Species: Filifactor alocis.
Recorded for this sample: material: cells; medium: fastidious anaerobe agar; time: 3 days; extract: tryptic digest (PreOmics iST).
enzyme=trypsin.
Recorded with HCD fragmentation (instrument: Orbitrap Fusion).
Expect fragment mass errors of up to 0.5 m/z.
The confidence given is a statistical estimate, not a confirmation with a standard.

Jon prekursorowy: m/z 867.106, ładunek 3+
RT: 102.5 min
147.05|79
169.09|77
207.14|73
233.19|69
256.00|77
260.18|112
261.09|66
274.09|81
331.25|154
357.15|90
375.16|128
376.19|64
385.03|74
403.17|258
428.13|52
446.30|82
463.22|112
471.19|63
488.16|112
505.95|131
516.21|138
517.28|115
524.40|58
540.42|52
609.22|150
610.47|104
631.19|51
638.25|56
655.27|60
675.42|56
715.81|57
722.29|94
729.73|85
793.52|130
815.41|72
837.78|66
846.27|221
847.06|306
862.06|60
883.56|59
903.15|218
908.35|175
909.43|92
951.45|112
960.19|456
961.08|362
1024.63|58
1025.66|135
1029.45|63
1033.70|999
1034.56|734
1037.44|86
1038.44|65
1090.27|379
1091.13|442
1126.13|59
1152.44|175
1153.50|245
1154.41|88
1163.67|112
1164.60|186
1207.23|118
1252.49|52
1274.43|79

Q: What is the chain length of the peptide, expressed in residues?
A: 24 residues long.

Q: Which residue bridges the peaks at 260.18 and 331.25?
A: Taking the difference yields 71.07, in agreement with alanine (A), residue mass 71.04.

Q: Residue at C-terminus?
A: Lysine (K).

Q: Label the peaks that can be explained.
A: y1 147.05; y2 260.18; y3 331.25; y4 446.30; y5 609.22; y6 722.29; y7 793.52; y9 1037.44; y10 1152.44; y17 2+ 903.15; y18 2+ 960.19; y19 2+ 1033.70; y20 2+ 1090.27; y21 2+ 1163.67; y22 2+ 1207.23; b3 274.09; y4-H2O 428.13; y19-H2O 2+ 1024.63; b3-H2O 256.00; b4-H2O 403.17; b5-H2O 516.21; b21-H2O 2+ 1126.13; y16 2+ or b16 2+ 846.27; y8 or b8 908.35; y18-NH3 2+ or y18-H2O 2+ 951.45; y9 isotope 1038.44

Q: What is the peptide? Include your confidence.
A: EGSFLFNLGRGGLVDEDALYDALK (confidence 99%)